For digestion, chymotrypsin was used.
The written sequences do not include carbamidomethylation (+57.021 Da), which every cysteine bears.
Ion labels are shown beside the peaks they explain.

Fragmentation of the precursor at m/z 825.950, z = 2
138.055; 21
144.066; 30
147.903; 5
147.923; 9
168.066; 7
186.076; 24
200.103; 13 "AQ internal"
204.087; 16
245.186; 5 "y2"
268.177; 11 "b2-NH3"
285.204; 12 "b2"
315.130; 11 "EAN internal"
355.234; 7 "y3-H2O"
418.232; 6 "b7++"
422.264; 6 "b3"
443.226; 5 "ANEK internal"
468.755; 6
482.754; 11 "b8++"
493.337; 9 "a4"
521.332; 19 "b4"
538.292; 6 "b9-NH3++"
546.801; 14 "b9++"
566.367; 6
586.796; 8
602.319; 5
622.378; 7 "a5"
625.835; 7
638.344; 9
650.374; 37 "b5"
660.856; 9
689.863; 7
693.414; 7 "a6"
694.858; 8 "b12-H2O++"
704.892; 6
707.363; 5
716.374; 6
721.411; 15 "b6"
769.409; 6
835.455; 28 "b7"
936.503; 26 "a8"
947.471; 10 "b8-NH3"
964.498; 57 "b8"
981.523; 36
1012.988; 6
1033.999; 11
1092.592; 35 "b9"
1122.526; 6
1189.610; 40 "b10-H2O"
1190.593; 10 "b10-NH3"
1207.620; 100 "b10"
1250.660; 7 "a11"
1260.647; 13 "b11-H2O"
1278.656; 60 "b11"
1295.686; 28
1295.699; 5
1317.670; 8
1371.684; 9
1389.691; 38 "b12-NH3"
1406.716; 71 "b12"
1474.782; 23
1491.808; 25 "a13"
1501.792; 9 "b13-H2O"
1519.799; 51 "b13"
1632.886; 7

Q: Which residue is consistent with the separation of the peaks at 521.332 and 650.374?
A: For a gap of 129.042, the match is glutamate (E), with residue mass 129.043.

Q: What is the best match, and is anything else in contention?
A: KRHVEANEKDAQLL 0.99

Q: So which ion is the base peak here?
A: The signal at m/z 1207.620 is annotated b10: the first 10 residues (KRHVEANEKD), charge 1+.

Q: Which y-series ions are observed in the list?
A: y2.

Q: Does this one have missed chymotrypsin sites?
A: 1, namely after L13.

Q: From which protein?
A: Glucose-6-phosphate isomerase (gpi-1, Q7K707), residues 48 to 61.